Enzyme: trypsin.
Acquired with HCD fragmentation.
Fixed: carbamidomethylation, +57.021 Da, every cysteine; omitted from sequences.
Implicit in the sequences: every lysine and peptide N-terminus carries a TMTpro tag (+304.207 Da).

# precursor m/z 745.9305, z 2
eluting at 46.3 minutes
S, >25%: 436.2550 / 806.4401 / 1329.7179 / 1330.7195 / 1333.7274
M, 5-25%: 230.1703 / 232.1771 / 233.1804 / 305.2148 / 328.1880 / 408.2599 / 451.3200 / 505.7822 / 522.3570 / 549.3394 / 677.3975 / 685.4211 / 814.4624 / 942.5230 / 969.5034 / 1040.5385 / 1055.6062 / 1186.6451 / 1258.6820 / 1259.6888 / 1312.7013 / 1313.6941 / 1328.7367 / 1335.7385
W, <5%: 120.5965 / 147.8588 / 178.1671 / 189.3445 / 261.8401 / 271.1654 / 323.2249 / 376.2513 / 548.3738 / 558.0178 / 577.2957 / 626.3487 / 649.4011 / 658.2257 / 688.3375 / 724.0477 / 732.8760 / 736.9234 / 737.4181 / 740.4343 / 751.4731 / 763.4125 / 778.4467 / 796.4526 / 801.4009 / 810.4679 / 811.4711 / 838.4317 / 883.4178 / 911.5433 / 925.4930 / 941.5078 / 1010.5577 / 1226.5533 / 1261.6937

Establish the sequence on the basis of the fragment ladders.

The neutral mass is 1489.846 Da for the 2+ precursor at m/z 745.9305.

Stepping through the y ions from the C-terminus, beginning from water plus a proton (19.018):
y1 451.3200: +432.3022 = K(+304.21)
y2 522.3570: +71.0370 = A
y3 685.4211: +163.0641 = Y
y4 814.4624: +129.0413 = E
y5 942.5230: +128.0606 = Q
y6 1055.6062: +113.0832 = L/I
Step from the final y ion to the whole peptide (MH+): 435.25 = M with the terminal +304.21

b series, read from the N-terminus, starting from a proton (1.007):
b1 436.2550: +435.2477 = M with the terminal +304.21
b2 549.3394: +113.0844 = L/I
b3 677.3975: +128.0581 = Q
b4 806.4401: +129.0426 = E
b5 969.5034: +163.0633 = Y
b6 1040.5385: +71.0351 = A
Between the last b ion and the whole peptide (MH+ - H2O): 432.30 = K(+304.21)

Assigned peptide MLQEYAK, theoretical mass 1489.846 Da. The ladders do not distinguish L from I.

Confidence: very high, 99%
Peak assignments: 451.3200: y1; 522.3570: y2; 685.4211: y3; 814.4624: y4; 942.5230: y5; 1055.6062: y6; 436.2550: b1; 549.3394: b2; 677.3975: b3; 806.4401: b4; 969.5034: b5; 1040.5385: b6; 796.4526: y4-H2O; 925.4930: y5-NH3; 408.2599: a1; 649.4011: a3; 778.4467: a4; 941.5078: a5; 736.9234: precursor-H2O^2; 737.4181: precursor-NH3^2; 305.2148: tag ion